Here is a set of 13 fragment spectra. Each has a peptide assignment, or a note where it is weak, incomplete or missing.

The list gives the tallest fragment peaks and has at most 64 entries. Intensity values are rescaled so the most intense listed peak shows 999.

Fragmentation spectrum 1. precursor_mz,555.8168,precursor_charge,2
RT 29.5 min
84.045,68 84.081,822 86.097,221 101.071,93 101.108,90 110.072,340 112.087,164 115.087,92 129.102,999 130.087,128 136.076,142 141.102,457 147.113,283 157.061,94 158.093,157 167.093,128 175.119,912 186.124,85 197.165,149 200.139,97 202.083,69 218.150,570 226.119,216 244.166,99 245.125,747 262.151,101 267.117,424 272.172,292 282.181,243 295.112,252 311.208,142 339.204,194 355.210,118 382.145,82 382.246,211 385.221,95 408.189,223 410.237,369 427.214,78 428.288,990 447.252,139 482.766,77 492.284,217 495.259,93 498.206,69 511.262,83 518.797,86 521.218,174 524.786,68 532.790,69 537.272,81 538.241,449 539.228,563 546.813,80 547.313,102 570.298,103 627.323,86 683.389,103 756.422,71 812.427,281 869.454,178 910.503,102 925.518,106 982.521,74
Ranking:
- (+57.02)-KIEISQHAK (confidence 40%)
- K(+57.02)IEISQHAK (confidence 35%)
These differ only in where the modification sits.
Identified fragments for the first candidate: 84.05: immonium E-H2O | 84.08: immonium K-NH3 | 86.10: immonium L/I | 101.07: immonium Q | 101.11: immonium K | 110.07: immonium H | 129.10: y1-H2O | 130.09: y1-NH3 | 147.11: y1 | 186.12: b1 | 200.14: y2-H2O | 218.15: y2 | 282.18: b2-NH3 | 355.21: y3 | 410.24: b3-H2O | 447.25: b7++ | 482.77: b8++ | 546.81: precursor-H2O++ | 547.31: precursor-NH3++ | 570.30: y5 | 683.39: y6 | 756.42: b6 | 812.43: y7 | 925.52: y8

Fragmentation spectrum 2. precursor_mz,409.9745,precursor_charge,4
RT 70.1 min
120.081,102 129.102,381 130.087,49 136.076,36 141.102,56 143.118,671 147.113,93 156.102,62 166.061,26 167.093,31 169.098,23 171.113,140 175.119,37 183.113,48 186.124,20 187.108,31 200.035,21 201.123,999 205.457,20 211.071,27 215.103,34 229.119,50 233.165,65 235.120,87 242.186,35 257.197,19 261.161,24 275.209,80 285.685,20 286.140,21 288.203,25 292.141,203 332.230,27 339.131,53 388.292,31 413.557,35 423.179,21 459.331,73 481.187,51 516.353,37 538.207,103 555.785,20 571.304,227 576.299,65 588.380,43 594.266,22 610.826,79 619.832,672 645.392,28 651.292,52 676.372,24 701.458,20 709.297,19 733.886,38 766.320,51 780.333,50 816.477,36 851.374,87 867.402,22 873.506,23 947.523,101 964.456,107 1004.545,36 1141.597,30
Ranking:
- AVDIPH(+57.02)MDIEALKK (confidence 50%)
- AVDIPHMD(+57.02)IEALKK (confidence 15%)
- AVDIPHM(+57.02)DIEALKK (confidence 5%)
These differ only in where the modification sits.
Identified fragments for the first candidate: 129.10: y1-H2O | 130.09: y1-NH3 | 143.12: a2 | 147.11: y1 | 171.11: b2 | 187.11: int VD-CO | 201.12: int DI-CO | 215.10: int VD | 229.12: int DI | 242.19: int LK | 257.20: y2-H2O | 275.21: y2 | 285.69: y5-H2O++ | 286.14: b3 | 292.14: int PH(+57.02) | 388.29: y3 | 413.56: y10+++ | 423.18: int PH(+57.02)M | 459.33: y4 | 538.21: int PH(+57.02)MD | 571.30: y9++ | 588.38: y5 | 610.83: y10-H2O++ | 619.83: y10++ | 651.29: int PH(+57.02)MDI | 676.37: y11++ | 701.46: y6 | 733.89: y12++ | 780.33: int PH(+57.02)MDIE | 816.48: y7 | 947.52: y8 | 1141.60: y9

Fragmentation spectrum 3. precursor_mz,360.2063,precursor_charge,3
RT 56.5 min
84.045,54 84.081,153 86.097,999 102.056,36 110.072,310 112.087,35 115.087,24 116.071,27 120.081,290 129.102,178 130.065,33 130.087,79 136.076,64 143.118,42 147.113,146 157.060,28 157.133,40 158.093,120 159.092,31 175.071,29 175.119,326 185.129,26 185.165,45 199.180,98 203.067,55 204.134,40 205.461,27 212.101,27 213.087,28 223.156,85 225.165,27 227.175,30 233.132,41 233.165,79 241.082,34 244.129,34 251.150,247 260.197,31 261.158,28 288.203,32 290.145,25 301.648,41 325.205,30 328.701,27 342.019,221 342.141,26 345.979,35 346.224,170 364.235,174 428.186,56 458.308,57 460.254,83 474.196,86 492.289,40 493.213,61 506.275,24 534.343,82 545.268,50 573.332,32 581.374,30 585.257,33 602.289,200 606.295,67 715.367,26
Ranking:
- HLLIGVSS(-18.01)DR (confidence 60%)
- HLLIGVSSD(-18.01)R (confidence 15%)
- HLLIGVS(-18.01)SDR (confidence 15%)
These differ only in where the modification sits.
Protein: ATP synthase F(1) complex subunit gamma, mitochondrial (ATP5F1C, P36542)
Taxon: Homo sapiens
Identified fragments for the first candidate: 86.10: immonium L/I | 110.07: immonium H | 112.09: immonium R-NH3 | 157.06: int SS(-18.01) | 158.09: y1-NH3 | 175.12: y1 | 199.18: int LL-CO | 223.16: a2 | 227.18: int LL | 244.13: int GVS | 251.15: b2 | 290.15: y2 | 301.65: y6++ | 342.14: y3-NH3 | 346.22: b3-H2O | 364.24: b3 | 428.19: y4-H2O | 534.34: b5 | 545.27: y5 | 585.26: y6-NH3 | 602.29: y6 | 715.37: y7

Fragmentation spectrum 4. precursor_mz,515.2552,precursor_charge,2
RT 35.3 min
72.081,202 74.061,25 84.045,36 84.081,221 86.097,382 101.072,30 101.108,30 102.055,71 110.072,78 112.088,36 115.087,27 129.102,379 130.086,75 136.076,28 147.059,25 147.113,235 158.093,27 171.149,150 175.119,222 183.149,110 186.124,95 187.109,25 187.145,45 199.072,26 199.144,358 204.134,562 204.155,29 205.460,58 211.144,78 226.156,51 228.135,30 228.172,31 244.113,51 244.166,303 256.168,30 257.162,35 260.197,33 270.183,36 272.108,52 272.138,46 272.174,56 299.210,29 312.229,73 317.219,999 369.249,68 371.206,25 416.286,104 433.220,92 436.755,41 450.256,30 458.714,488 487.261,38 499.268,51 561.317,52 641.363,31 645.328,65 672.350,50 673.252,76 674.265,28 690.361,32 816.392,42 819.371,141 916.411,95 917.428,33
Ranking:
- IPC(+71.04)NSAEPK (confidence 90%)
Error: -0.2 ppm
Backbone bonds with an ion: 5 of 8
Protein: Chromosome alignment-maintaining phosphoprotein 1 (CHAMP1, Q96JM3)
Taxon: Homo sapiens
Identified fragments: 84.05: immonium E-H2O | 84.08: immonium K-NH3 | 86.10: immonium L/I | 101.11: immonium K | 102.06: immonium E | 129.10: y1-H2O | 130.09: y1-NH3 | 147.11: y1 | 183.15: a2 | 211.14: b2 | 226.16: y2-H2O | 244.17: y2 | 458.71: y8++ | 645.33: y6 | 819.37: y7 | 916.41: y8

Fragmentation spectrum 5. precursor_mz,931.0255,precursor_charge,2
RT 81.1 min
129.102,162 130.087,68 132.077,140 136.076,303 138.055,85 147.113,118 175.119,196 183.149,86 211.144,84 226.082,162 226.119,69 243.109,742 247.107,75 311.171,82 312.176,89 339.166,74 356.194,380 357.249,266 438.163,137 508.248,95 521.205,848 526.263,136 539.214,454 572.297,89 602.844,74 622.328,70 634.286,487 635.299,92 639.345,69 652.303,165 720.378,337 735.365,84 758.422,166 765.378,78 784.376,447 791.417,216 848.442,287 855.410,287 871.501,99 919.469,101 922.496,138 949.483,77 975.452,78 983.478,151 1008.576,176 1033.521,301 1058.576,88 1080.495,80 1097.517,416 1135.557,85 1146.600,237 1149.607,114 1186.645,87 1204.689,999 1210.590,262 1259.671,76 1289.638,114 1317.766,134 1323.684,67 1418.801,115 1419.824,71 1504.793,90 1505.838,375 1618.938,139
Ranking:
- NQLSTLPVHLC(+71.04)NLPLK (confidence 45%)
Identified fragments: 129.10: y1-H2O | 130.09: y1-NH3 | 147.11: y1 | 226.08: b2-NH3 | 243.11: b2 | 339.17: b3-NH3 | 356.19: b3 | 357.25: y3 | 526.26: b5-H2O | 602.84: y10++ | 639.35: b11++ | 735.37: int PVHLC(+71.04)N | 758.42: y6 | 871.50: y7 | 922.50: precursor-NH3++ | 1008.58: y8 | 1204.69: y10 | 1259.67: b11-H2O | 1317.77: y11 | 1418.80: y12 | 1504.79: b13 | 1505.84: y13 | 1618.94: y14

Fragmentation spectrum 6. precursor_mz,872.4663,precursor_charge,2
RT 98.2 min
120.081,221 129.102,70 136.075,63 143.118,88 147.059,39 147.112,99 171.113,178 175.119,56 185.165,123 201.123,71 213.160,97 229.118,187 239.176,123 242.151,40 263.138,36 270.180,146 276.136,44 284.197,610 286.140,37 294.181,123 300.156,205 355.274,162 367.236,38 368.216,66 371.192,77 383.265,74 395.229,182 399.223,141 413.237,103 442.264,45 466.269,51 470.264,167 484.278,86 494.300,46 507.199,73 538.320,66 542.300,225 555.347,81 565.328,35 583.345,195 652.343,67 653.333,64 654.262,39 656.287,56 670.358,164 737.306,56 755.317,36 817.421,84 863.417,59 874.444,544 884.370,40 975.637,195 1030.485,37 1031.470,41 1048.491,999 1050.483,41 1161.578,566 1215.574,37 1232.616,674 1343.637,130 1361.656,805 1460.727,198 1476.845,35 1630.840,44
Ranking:
- IGLVEALC(+71.04)GFQFTFK (confidence 90%)
Error: +6.6 ppm
Backbone bonds with an ion: 14 of 14
Protein: DnaJ homolog subfamily A member 2 (DNAJA2, O60884)
Taxon: Homo sapiens
Identified fragments: 120.08: immonium F | 129.10: y1-H2O | 143.12: a2 | 147.11: y1 | 171.11: b2 | 185.17: int LV-CO | 201.12: int VE-CO | 213.16: int LV | 229.12: int VE | 270.18: int GLV | 276.14: int FQ | 284.20: b3 | 294.18: y2 | 300.16: int VEA | 355.27: a4 | 383.27: b4 | 395.23: y3 | 399.22: int GLVE | 413.24: int LVEA | 494.30: b5-H2O | 507.20: int C(+71.04)GFQ | 542.30: y4 | 555.35: a6 | 583.35: b6 | 652.34: y5-H2O | 653.33: y5-NH3 | 670.36: y5 | 817.42: y6 | 874.44: y7 | 1030.49: y8-H2O | 1031.47: y8-NH3 | 1048.49: y8 | 1161.58: y9 | 1232.62: y10 | 1343.64: y11-H2O | 1361.66: y11 | 1460.73: y12 | 1630.84: y14

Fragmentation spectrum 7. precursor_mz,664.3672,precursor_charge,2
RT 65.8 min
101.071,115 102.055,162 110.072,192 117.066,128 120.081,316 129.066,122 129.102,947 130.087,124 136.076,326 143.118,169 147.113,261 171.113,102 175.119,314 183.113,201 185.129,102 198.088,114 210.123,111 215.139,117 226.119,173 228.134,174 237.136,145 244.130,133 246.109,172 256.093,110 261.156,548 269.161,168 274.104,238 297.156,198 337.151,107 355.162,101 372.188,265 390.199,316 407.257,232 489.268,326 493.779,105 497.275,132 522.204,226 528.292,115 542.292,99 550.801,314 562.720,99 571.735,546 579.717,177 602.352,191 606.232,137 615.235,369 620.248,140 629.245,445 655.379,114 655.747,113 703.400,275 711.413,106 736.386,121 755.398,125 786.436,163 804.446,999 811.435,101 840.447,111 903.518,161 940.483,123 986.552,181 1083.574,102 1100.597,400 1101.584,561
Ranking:
- AGVNT(-18.01)VTTLVENK (confidence 90%)
Error: +4.2 ppm
Backbone bonds with an ion: 11 of 12
Protein: Large ribosomal subunit protein eL8 (RPL7A, P62424)
Taxon: Homo sapiens
Identified fragments: 101.07: a2 | 102.06: immonium E | 129.07: b2 | 129.10: y1-H2O | 130.09: y1-NH3 | 147.11: y1 | 210.12: b3-H2O | 228.13: b3 | 244.13: y2-NH3 | 261.16: y2 | 297.16: int VNT(-18.01) | 372.19: y3-H2O | 390.20: y3 | 489.27: y4 | 493.78: y9++ | 542.29: y10-NH3++ | 550.80: y10++ | 602.35: y5 | 703.40: y6 | 786.44: y7-H2O | 804.45: y7 | 903.52: y8 | 986.55: y9 | 1083.57: y10-NH3 | 1100.60: y10

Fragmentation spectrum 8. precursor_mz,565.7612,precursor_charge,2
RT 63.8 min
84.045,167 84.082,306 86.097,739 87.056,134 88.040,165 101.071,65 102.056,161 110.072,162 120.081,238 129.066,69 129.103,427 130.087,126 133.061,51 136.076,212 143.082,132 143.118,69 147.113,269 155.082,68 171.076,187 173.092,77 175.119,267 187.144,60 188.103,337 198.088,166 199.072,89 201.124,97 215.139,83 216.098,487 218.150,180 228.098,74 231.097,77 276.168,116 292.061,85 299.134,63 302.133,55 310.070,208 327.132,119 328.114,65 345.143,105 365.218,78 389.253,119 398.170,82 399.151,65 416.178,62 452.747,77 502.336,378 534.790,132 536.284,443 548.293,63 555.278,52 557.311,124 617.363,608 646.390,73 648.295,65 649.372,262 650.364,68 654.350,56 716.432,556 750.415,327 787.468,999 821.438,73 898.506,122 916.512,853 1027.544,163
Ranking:
- GC(+47.98)TATLGNFAK (confidence 85%)
Error: +0.4 ppm
Backbone bonds with an ion: 7 of 10
Protein: Small ribosomal subunit protein uS5 (RPS2, P15880)
Taxon: Homo sapiens
Identified fragments: 84.08: immonium K-NH3 | 86.10: immonium L/I | 87.06: immonium N | 120.08: immonium F | 129.10: y1-H2O | 130.09: y1-NH3 | 147.11: y1 | 201.12: y2-NH3 | 218.15: y2 | 292.06: b3-H2O | 310.07: b3 | 365.22: y3 | 452.75: y9-H2O++ | 536.28: y5 | 649.37: y6 | 750.42: y7

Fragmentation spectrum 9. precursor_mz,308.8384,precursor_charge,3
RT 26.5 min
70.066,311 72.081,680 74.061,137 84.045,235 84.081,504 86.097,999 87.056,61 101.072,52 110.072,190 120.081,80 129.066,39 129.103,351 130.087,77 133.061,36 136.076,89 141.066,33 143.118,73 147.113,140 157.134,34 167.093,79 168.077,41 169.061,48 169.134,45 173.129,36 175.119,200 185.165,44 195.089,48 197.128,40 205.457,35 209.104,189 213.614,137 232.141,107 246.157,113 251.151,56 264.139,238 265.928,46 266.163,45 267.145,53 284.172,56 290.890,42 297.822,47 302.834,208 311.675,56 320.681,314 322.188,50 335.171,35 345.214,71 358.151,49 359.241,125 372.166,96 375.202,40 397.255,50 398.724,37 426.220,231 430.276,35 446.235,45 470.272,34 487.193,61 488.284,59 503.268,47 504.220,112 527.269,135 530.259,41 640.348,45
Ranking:
- QGVLTH(+57.02)GR (confidence 90%)
Error: -0.4 ppm
Backbone bonds with an ion: 6 of 7
Protein: Small ribosomal subunit protein eS6 (RPS6, P62753)
Taxon: Homo sapiens
Identified fragments: 72.08: immonium V | 74.06: immonium T | 84.05: immonium Q-NH3 | 86.10: immonium L/I | 101.07: a1 | 110.07: immonium H | 168.08: b2-H2O | 169.06: b2-NH3 | 175.12: y1 | 213.61: y3++ | 232.14: y2 | 264.14: y4++ | 267.15: b3-H2O | 302.83: precursor-H2O+++ | 311.68: y5-H2O++ | 320.68: y5++ | 398.72: y7++ | 426.22: y3 | 527.27: y4 | 640.35: y5

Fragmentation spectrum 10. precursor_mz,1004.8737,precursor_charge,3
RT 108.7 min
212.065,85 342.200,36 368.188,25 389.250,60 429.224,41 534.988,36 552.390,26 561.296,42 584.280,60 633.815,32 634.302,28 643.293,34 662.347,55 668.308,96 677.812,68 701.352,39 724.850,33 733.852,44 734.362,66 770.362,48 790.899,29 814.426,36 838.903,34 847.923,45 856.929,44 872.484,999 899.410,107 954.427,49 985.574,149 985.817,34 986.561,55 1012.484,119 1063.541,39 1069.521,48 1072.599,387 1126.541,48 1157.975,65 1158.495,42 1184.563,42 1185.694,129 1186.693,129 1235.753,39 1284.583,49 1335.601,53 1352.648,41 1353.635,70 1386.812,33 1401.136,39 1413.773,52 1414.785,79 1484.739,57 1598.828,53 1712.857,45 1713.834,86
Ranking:
- DIAHFWELGGGTSLLDLISIPITGDTLR as its M+2 isotope (confidence 99%)
Backbone bonds with an ion: 17 of 27
Protein: Cytoplasmic dynein 2 light intermediate chain 1 (DYNC2LI1, Q8TCX1)
Taxon: Homo sapiens
Identified fragments: 342.20: int LLD | 389.25: y3 | 561.30: y5 | 584.28: b5 | 662.35: y6 | 733.85: b14-H2O++ | 770.36: b6 | 847.92: b16-H2O++ | 856.93: b16++ | 872.48: y8 | 899.41: b7 | 985.57: y9 | 1012.48: b8 | 1069.52: b9 | 1072.60: y10 | 1126.54: b10 | 1185.69: y11 | 1186.69: y11 13C | 1284.58: b12 | 1353.64: b13-H2O | 1413.77: y13 | 1414.79: y13 13C | 1484.74: b14 | 1712.86: b16

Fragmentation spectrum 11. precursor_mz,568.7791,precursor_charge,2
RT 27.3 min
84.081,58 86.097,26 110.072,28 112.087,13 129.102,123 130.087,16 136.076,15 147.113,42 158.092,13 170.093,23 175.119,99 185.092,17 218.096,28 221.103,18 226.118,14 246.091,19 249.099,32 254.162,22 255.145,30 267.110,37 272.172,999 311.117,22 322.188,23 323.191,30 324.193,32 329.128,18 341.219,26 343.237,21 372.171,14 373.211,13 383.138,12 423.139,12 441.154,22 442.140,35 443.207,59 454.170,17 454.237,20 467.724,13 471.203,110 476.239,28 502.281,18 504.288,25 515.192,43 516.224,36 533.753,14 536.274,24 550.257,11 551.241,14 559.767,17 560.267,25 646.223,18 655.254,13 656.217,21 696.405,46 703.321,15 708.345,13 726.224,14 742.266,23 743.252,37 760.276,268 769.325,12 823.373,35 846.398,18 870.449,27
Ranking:
- EHC(+71.04)PAGQPVK (confidence 40%)
Identified fragments: 84.08: immonium K-NH3 | 110.07: immonium H | 129.10: y1-H2O | 130.09: y1-NH3 | 147.11: y1 | 249.10: b2-H2O | 267.11: b2 | 343.24: y3 | 423.14: b3-H2O | 441.15: b3 | 559.77: precursor-H2O++ | 560.27: precursor-NH3++ | 696.41: y7 | 870.45: y8

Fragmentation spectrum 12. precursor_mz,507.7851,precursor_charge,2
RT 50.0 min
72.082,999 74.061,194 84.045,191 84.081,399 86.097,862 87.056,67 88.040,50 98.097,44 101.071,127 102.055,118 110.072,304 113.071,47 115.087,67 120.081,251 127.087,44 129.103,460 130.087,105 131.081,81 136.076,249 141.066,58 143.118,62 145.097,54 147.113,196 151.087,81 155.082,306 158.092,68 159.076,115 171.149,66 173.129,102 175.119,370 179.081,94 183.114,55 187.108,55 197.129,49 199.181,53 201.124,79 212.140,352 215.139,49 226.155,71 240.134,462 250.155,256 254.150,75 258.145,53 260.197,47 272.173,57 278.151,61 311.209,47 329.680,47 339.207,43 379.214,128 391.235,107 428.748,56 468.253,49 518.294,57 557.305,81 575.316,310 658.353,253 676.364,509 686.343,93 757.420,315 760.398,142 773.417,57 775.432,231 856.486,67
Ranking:
- GTVVT(-18.01)GTLER (confidence 65%)
Identified fragments: 72.08: immonium V | 74.06: immonium T | 84.05: immonium E-H2O | 86.10: immonium L/I | 102.06: immonium E | 131.08: a2 | 141.07: b2-H2O | 158.09: y1-NH3 | 159.08: b2 | 173.13: int TV-CO | 175.12: y1 | 183.11: int VT(-18.01) | 197.13: int TL-H2O | 201.12: int TV | 215.14: int TL | 240.13: b3-H2O | 258.15: b3 | 329.68: y6++ | 339.21: b4-H2O | 379.21: y7++ | 428.75: y8++ | 518.29: y4 | 557.31: y5-H2O | 575.32: y5 | 658.35: y6 | 757.42: y7 | 856.49: y8

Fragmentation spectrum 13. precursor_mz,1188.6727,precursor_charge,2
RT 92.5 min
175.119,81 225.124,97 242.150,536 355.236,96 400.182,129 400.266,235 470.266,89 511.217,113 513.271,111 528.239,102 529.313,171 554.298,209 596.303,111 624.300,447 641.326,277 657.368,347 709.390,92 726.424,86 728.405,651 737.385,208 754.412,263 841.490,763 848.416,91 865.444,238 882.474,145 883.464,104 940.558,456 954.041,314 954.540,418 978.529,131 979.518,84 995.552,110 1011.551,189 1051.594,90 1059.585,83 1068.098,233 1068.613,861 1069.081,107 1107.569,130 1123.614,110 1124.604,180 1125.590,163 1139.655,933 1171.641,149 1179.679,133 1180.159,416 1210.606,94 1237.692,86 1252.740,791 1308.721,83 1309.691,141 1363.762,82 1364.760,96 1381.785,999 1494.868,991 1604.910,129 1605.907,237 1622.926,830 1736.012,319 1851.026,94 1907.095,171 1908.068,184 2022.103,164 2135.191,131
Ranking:
- LQLN(+0.98)GNLQLELAQVLAQERPK (confidence 98%)
Error: +5.7 ppm
Backbone bonds with an ion: 16 of 20
Protein: Fatty acid synthase (FASN, P49327)
Taxon: Homo sapiens
Identified fragments: 225.12: b2-NH3 | 242.15: b2 | 355.24: b3 | 400.18: int LN(+0.98)GN | 400.27: y3 | 470.27: b4 | 529.31: y4 | 624.30: b6-NH3 | 641.33: b6 | 657.37: y5 | 728.41: y6 | 737.39: b7-NH3 | 754.41: b7 | 841.49: y7 | 865.44: b8-NH3 | 882.47: b8 | 940.56: y8 | 954.04: y17++ | 954.54: y17++ 13C | 978.53: b9-NH3 | 995.55: b9 | 1011.55: y18++ | 1051.59: y9-NH3 | 1059.59: y19-NH3++ | 1068.10: y19++ | 1068.61: y9 | 1107.57: b10-NH3 | 1123.61: y20-NH3++ | 1124.60: b10 | 1139.66: y10 | 1180.16: precursor-NH3++ | 1237.69: b11 | 1252.74: y11 | 1308.72: b12 | 1363.76: y12-H2O | 1364.76: y12-NH3 | 1381.79: y12 | 1494.87: y13 | 1604.91: y14-H2O | 1605.91: y14-NH3 | 1622.93: y14 | 1736.01: y15 | 1907.10: y17 | 2022.10: y18 | 2135.19: y19

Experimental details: The analysed material came from Homo sapiens. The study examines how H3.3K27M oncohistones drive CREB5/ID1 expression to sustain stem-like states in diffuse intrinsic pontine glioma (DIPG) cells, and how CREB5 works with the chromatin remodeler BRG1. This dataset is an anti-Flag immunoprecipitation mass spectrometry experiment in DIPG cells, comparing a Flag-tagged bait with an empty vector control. Experimental condition: material: cells; extract: anti-Flag immunoprecipitation. Proteins were cut into peptides with trypsin. The mass spectrometer used was Q Exactive HF, with HCD as the fragmentation method.